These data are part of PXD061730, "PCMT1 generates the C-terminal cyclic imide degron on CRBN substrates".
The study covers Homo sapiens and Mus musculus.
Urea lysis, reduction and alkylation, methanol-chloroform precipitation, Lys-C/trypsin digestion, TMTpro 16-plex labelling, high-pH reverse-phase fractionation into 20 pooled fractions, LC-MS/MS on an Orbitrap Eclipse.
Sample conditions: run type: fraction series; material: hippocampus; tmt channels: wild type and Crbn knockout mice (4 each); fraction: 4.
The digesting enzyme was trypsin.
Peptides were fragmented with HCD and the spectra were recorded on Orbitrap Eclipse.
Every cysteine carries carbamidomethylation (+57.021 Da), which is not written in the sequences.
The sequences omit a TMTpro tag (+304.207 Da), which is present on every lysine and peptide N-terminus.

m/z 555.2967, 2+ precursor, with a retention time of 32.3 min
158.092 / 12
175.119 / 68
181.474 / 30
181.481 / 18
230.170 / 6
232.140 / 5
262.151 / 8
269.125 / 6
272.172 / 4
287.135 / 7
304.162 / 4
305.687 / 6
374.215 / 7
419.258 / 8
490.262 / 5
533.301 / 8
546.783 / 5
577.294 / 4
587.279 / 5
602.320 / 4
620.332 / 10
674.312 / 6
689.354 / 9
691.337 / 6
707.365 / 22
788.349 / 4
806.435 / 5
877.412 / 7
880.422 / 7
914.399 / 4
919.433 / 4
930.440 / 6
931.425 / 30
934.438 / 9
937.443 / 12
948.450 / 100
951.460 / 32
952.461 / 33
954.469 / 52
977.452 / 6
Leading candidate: NNSSVER
Confidence in the match: confident
Modified residues: only the fixed ones
Calculated mass: 1108.5797 Da
Precursor error: -0.8 ppm
Bonds covered: 6 of 6
Protein: CDKN2A-interacting protein (Cdkn2aip, Q8BI72)
Protein positions: 143-149
Precursor neutral mass: 1108.579 Da
Order not shown by the fragments: none
Annotated peaks: 158.092 [y1-NH3], 175.119 [y1], 287.135 [y2-NH3], 304.162 [y2], 419.258 [b1], 490.262 [y4], 533.301 [b2], 546.783 [precursor-NH3^2+], 577.294 [y5], 602.320 [b3-H2O], 620.332 [b3], 674.312 [y6-NH3], 689.354 [b4-H2O], 691.337 [y6], 707.365 [b4], 806.435 [b5]